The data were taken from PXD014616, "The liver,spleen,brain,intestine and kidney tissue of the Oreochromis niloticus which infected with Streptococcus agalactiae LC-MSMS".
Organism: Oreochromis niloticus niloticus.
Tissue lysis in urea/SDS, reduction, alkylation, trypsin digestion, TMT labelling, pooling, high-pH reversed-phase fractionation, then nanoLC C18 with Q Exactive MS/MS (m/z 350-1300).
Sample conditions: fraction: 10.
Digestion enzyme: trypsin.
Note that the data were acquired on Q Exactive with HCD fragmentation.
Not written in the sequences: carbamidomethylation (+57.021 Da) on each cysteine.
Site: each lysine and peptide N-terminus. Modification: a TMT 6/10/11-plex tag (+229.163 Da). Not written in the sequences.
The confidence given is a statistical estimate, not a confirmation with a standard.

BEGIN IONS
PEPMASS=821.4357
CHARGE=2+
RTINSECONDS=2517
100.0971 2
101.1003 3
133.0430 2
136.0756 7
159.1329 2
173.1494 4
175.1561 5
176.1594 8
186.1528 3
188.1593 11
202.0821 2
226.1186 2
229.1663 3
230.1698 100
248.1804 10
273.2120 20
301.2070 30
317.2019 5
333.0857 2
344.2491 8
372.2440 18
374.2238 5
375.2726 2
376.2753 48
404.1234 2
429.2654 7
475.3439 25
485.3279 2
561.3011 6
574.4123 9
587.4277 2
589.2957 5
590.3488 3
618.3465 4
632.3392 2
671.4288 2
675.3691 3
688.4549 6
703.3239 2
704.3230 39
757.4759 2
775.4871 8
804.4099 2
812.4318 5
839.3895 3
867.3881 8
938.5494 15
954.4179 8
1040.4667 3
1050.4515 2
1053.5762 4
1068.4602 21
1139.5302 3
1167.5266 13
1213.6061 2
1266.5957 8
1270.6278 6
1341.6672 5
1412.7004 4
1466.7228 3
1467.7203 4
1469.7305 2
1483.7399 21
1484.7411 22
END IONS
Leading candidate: AAGCDYSNVVK, 0.99
Theoretical neutral mass: 1640.8598 Da | Mass error: -1.8 ppm | Bond coverage: 10 of 10 | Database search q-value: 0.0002 | Observed mass: 1640.857 Da | Residues whose order the peaks leave open: none
What each peak is: y1 = 376.2753; y2 = 475.3439; y3 = 574.4123; y4 = 688.4549; y5 = 775.4871; y6 = 938.5494; y7 = 1053.5762; y8 = 1213.6061; y9 = 1270.6278; y10 = 1341.6672; b1 = 301.2070; b2 = 372.2440; b3 = 429.2654; b4 = 589.2957; b5 = 704.3230; b6 = 867.3881; b7 = 954.4179; b8 = 1068.4602; b9 = 1167.5266; b10 = 1266.5957; y4-NH3 = 671.4288; y5-H2O = 757.4759; b8-H2O = 1050.4515; a1 = 273.2120; a2 = 344.2491; a4 = 561.3011; a6 = 839.3895; a8 = 1040.4667; a9 = 1139.5302; precursor-H2O²⁺ = 812.4318; int SN = 202.0821; int GCD = 333.0857; int AGCD = 404.1234; imm C(cam) = 133.0430; imm Y = 136.0756; intact tag = 230.1698